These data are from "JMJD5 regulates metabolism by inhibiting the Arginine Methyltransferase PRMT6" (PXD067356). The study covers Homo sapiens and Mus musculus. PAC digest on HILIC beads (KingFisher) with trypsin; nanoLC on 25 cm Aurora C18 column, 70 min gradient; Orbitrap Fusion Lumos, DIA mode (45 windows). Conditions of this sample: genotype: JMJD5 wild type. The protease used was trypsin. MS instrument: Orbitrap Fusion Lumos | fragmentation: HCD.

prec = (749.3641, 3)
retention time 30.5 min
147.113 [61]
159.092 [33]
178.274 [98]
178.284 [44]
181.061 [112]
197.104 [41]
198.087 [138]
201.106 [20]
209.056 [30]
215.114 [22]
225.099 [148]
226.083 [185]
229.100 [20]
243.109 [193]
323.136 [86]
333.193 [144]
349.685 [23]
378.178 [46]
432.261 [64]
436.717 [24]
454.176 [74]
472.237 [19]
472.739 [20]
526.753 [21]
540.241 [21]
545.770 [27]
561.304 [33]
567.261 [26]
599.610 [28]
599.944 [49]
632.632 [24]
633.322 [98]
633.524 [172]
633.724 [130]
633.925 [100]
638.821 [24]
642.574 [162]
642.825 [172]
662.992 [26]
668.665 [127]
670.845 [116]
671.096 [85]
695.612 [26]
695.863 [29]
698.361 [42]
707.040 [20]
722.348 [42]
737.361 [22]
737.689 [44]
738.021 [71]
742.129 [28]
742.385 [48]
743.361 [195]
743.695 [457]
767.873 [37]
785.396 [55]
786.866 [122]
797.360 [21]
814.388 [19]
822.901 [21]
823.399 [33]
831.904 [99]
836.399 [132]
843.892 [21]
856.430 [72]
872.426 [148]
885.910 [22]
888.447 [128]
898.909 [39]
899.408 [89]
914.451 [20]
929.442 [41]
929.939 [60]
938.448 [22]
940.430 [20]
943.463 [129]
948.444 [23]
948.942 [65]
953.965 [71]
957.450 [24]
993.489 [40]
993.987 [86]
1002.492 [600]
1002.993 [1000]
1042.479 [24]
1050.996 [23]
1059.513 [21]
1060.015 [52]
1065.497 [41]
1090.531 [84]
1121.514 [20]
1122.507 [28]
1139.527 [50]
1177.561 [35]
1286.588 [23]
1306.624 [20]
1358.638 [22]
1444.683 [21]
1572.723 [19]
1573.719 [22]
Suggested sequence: QNPMIQRNSSFASSHEVWK
Reliability: 99%
Mods: none
Formula: C97H148N30O30S
Theoretical neutral mass: 2245.0698 Da
Explained intensity: 64%
Bond coverage: 16 of 18
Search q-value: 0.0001
Protein match: DNA-directed RNA polymerase III subunit RPC6 (POLR3F, Q9H1D9)
Protein positions: 200-218
Taxon: Homo sapiens
Observed mass: 2245.070 Da
Order not shown by the fragments: R7-S9
Fragment assignments: 1002.993 is y17 2+ iso1, 1002.492 is y17 2+, 743.695 is precursor-NH3 3+, 743.361 is precursor-H2O 3+, 243.109 is b2, 226.083 is b2-NH3, 225.099 is b2-H2O, 872.426 is y7, 333.193 is y2, 943.463 is y8, 888.447 is y15 2+, 668.665 is y17 3+, 831.904 is y14 2+, 899.408 is b16-NH3 2+, 323.136 is b3-NH3, 993.987 is y17-NH3 2+, 1090.531 is y9, 454.176 is b4-NH3, 953.965 is y16 2+, 948.942 is b17-NH3 2+, 432.261 is y3, 147.113 is y1, 785.396 is y6, 1139.527 is b10-NH3, 698.361 is y5, 722.348 is b13-H2O 2+, 993.489 is y17-H2O 2+, 898.909 is b16-H2O 2+, 767.873 is y13 2+, 1177.561 is y10, 561.304 is y4, 823.399 is y14-H2O 2+ iso1, 159.092 is imm. W, 545.770 is y9 2+, 567.261 is b5-NH3, 957.450 is b17 2+, 436.717 is y7 2+, 1050.996 is y18-NH3 2+, 1286.588 is b11-NH3, 349.685 is y5 2+, 948.444 is b17-H2O 2+, 215.114 is a2, 526.753 is b9-NH3 2+, 1059.513 is y18 2+, 822.901 is y14-H2O 2+, 229.100 is internal-PM, 201.106 is internal-PM-CO, 472.739 is y8 2+ iso1, 472.237 is y8 2+